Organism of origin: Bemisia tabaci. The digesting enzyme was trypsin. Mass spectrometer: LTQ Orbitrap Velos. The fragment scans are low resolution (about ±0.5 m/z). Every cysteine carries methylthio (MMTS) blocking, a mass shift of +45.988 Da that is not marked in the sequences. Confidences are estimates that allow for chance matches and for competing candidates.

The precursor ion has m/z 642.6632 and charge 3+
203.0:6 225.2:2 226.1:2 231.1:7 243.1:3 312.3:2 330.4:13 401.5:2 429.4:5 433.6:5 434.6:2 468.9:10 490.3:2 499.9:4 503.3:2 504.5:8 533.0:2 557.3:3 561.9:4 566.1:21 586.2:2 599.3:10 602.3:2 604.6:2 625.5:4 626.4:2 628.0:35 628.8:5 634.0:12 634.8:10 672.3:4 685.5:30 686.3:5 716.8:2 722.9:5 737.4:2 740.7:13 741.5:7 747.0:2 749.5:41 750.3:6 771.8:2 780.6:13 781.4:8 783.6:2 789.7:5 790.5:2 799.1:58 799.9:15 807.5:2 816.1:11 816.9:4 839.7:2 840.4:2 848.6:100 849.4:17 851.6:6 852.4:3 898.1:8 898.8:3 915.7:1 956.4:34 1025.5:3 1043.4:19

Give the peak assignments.
203.0: a2
231.1: b2
330.4: b3
429.4: b4
557.3: b5
566.1: y15^3
599.3: y10^2 or y16^3
628.0: y11^2
634.0: b12-18^2
672.3: b6
685.5: y12^2
749.5: y13^2
799.1: y14^2
848.6: y15^2
898.1: y16^2

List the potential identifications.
{"MVVVQDGPSQENEKPLR": "99%"}

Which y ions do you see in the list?
y11, y12, y13, y14, y15 and y16.

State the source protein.
K Homology domain-containing protein (BEMITA_LOCUS14208, A0A9P0APU7), residues 243 to 259; number of other genes with the same peptide: 1.